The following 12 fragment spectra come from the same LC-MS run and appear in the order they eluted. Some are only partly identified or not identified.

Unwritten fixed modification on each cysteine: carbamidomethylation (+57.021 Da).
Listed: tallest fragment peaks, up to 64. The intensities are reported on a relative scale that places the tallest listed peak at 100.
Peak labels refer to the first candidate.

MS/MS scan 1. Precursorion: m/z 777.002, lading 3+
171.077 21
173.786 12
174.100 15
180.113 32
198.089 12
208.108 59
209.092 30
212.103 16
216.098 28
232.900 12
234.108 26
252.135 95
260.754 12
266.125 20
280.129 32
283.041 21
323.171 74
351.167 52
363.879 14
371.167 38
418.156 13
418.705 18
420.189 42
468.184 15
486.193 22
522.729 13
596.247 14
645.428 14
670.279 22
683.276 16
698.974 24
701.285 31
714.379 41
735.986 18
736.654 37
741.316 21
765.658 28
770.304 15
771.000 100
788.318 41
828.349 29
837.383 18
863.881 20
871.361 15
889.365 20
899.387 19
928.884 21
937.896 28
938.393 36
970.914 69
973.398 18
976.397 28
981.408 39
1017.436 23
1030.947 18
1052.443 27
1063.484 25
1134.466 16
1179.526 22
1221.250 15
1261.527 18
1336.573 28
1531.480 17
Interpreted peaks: {"234.108": "y2 +QS", "371.167": "y3 +H", "486.193": "y4 +D", "701.285": "y7 +GSA", "788.318": "y8 +S", "889.365": "y9 +T", "976.397": "y10 +S", "1134.466": "y12 +SA", "937.896": "y19^2+", "981.408": "y20^2+ +S", "1052.443": "y22^2+ +AA", "216.098": "y2-H2O", "468.184": "y4-H2O", "683.276": "y7-H2O", "770.304": "y8-H2O", "871.361": "y9-H2O", "928.884": "y19-H2O^2+", "208.108": "b2-H2O", "209.092": "b2-NH3", "280.129": "b3-NH3", "351.167": "b4-NH3", "837.383": "b9-NH3", "418.705": "b9-H2O^2+", "1063.484": "b11-NH3", "1336.573": "b14-NH3", "970.914": "b21-H2O^2+", "771.000": "p-H2O^3+", "266.125": "HQ internal", "938.393": "y19^2+ iso1"}
Suggested sequence: QPAASAGDRPEDSASTSGSADHQS
How sure: 0.90
PTMs: none
Neutral mass: 2327.984 Da

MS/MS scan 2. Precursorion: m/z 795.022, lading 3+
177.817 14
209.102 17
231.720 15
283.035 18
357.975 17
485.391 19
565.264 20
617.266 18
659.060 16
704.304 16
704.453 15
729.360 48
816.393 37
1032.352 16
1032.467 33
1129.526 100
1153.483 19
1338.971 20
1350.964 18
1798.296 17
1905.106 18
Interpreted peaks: {"729.360": "y7", "816.393": "y8 +S", "1032.467": "y10 +SE", "1129.526": "y11 +P", "565.264": "y11^2+", "209.102": "b2 +HA", "617.266": "b6", "1153.483": "b11"}
Suggested sequence: HAASSYSTFSNTPSESPGNSQAR
How sure: 0.90
PTMs: none
Neutral mass: 2382.044 Da

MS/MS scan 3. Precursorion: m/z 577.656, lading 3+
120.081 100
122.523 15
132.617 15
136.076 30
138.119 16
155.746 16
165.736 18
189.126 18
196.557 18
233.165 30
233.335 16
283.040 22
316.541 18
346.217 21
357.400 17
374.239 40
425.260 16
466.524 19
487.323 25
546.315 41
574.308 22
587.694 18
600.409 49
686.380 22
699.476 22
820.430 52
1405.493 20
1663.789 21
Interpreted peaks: {"374.239": "y4", "487.323": "y5 +L", "600.409": "y6 +I", "699.476": "y7 +V", "574.308": "b5", "546.315": "a5", "120.081": "immonium F"}
Suggested sequence: GRVNFENNTVILGGLK
How sure: 0.90
PTMs: none
Neutral mass: 1729.946 Da

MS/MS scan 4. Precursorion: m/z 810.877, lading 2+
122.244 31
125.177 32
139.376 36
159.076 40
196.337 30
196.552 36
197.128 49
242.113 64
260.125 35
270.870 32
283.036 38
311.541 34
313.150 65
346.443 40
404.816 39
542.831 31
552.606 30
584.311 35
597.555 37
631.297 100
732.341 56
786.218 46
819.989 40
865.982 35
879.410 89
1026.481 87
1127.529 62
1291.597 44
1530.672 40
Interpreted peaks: {"631.297": "y5", "732.341": "y6 +T", "879.410": "y7 +F", "1026.481": "y8 +F", "1127.529": "y9 +T", "159.076": "b2 +TG", "260.125": "b3 +T", "242.113": "b3-H2O", "313.150": "b4-H2O"}
Suggested sequence: TGTAYTFFTPNNMR
How sure: 0.99
PTMs: none
Neutral mass: 1619.739 Da

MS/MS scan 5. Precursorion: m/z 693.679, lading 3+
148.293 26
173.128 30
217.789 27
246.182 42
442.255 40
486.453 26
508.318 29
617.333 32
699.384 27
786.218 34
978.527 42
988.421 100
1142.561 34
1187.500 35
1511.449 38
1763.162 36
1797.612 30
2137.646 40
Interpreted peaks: {"246.182": "y2 +VK", "978.527": "y10", "988.421": "b8"}
Suggested sequence: TDELREEDIGTGAGLFEVK
How sure: 0.60
Competing matches: none of these (confidence 0.40)
Neutral mass: 2078.015 Da

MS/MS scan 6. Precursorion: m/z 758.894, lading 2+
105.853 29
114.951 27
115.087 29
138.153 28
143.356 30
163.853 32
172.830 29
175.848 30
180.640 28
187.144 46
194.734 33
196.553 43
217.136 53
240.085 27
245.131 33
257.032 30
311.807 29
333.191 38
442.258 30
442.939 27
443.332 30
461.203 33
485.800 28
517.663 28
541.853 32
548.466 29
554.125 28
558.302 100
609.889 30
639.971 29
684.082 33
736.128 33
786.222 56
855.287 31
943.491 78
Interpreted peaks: {"333.191": "y2 +WK", "558.302": "y4 +PQ", "943.491": "y8", "245.131": "b2 +ML", "461.203": "b4 +DT", "217.136": "a2"}
Suggested sequence: MLDTIGISQPQWK
How sure: 0.90
PTMs: none
Neutral mass: 1515.773 Da

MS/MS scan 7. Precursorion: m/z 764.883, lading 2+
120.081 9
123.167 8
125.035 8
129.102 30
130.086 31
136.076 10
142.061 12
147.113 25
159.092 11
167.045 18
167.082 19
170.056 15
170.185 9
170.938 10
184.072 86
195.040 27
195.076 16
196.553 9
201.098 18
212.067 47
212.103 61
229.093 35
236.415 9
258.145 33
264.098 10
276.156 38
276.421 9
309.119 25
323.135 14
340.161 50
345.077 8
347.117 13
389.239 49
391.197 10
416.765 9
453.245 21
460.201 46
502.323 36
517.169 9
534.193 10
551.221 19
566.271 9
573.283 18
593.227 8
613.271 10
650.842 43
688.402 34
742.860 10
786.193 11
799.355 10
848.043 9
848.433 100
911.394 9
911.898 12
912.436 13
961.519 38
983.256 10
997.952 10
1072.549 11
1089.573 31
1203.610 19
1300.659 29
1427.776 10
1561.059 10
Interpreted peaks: {"147.113": "y1 +K", "276.156": "y2 +E", "389.239": "y3 +L", "502.323": "y4 +L", "688.402": "y5 +W", "848.433": "y6 +C", "961.519": "y7 +I", "1089.573": "y8 +Q", "1203.610": "y9 +N", "1300.659": "y10 +P", "650.842": "y10^2+", "229.093": "b2 +NN", "129.102": "y1-H2O", "130.086": "y1-NH3", "258.145": "y2-H2O", "1072.549": "y8-NH3", "212.067": "b2-NH3", "309.119": "b3-NH3", "551.221": "b5-NH3", "201.098": "a2", "212.103": "NP internal", "340.161": "PNQ internal", "347.117": "CW internal", "453.245": "PNQI internal", "460.201": "ICW internal", "573.283": "ICWL internal", "799.355": "PNQICW internal", "159.092": "immonium W"}
Suggested sequence: NNPNQICWLLEK
How sure: 0.99
PTMs: only the fixed ones
Neutral mass: 1527.751 Da

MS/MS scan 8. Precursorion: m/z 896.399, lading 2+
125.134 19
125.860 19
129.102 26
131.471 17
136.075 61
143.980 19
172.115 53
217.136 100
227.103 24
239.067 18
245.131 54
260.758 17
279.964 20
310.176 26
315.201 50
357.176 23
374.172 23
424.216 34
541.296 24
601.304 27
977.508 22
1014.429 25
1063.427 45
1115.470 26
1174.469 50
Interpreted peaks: {"310.176": "y2 +YK", "424.216": "y3 +N", "1063.427": "y8", "245.131": "b2 +ML", "374.172": "b3 +E", "601.304": "b5 +NL", "129.102": "y1-H2O", "1174.469": "y9-NH3", "217.136": "a2", "357.176": "LEN internal", "136.075": "immonium Y"}
Suggested sequence: MLENLQDDFDFNYK
How sure: 0.90
PTMs: none
Neutral mass: 1790.783 Da

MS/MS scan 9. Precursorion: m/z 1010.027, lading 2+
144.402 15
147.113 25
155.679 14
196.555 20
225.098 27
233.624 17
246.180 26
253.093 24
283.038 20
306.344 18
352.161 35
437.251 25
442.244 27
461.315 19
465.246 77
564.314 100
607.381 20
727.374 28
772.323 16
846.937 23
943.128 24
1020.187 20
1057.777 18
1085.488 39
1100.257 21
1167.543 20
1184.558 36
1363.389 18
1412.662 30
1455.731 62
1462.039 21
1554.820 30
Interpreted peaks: {"147.113": "y1 +K", "246.180": "y2 +V", "607.381": "y5 +FLT", "1455.731": "y12", "1554.820": "y13 +V", "465.246": "b4", "564.314": "b5 +V", "727.374": "b6 +Y", "1085.488": "b9 +DDQ", "1184.558": "b10 +V", "1412.662": "b12 +ID", "1167.543": "b10-NH3", "437.251": "a4", "225.098": "DH-CO internal", "253.093": "DH internal", "352.161": "VDH internal"}
Suggested sequence: LVDHVYDDQVIDFLTVK
How sure: 0.99
PTMs: none
Neutral mass: 2018.039 Da

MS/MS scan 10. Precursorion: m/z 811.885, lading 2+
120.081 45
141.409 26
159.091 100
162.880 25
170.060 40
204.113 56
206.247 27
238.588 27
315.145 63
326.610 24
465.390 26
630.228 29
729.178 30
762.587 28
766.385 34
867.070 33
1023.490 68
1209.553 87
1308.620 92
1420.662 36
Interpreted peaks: {"766.385": "y6", "1023.490": "y8 +QE", "1209.553": "y10 +GE", "1308.620": "y11 +V", "315.145": "b2 +WQ", "120.081": "immonium F", "159.091": "immonium W"}
Suggested sequence: WQVGEQEFEALMR
How sure: 0.90
PTMs: none
Neutral mass: 1621.755 Da

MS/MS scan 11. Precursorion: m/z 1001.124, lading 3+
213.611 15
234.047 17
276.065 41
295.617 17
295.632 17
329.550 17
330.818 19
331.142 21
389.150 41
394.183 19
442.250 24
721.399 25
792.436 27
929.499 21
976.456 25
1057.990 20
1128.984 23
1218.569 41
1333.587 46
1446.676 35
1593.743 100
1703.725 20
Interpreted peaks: {"721.399": "y7", "792.436": "y8 +A", "929.499": "y9 +H", "1218.569": "y11 +EC", "1333.587": "y12 +D", "1446.676": "y13 +I", "1593.743": "y14 +F", "976.456": "y18^2+", "1057.990": "y19^2+ +Y", "331.142": "b3 +GIC", "276.065": "CD internal", "389.150": "ICD internal"}
Suggested sequence: GICDLAEQYGAMVFIDECHATGFLGAR
How sure: 0.90
PTMs: only the fixed ones
Neutral mass: 3000.350 Da

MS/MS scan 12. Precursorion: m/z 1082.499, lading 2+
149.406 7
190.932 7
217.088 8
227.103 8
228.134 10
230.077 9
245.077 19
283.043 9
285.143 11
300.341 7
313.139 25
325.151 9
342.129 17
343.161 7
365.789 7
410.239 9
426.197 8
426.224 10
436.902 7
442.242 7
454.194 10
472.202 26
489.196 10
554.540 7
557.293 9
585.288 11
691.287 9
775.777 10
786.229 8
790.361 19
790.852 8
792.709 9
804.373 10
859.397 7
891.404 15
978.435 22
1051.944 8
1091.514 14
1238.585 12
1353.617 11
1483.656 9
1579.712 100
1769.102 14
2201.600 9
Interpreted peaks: {"691.287": "y6", "804.373": "y7 +L", "891.404": "y8 +S", "978.435": "y9 +S", "1091.514": "y10 +L", "1238.585": "y11 +F", "1353.617": "y12 +D", "1579.712": "y14 +PE", "790.361": "y14^2+", "245.077": "b2 +DE", "472.202": "b5 +LGG", "585.288": "b6 +L", "454.194": "b5-H2O", "557.293": "a6", "227.103": "PE internal", "228.134": "LGG internal", "342.129": "PED internal", "489.196": "PEDF internal"}
Suggested sequence: DELGGLPEDFLSSLEQDGDK
How sure: 0.99
PTMs: none
Neutral mass: 2162.983 Da

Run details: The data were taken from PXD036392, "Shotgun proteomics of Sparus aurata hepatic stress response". Species sampled: Sparus aurata. The sample: material: liver; trial: net handling; time: 45 days. The proteins underwent trypsin digestion. For these measurements the instrument was Q Exactive.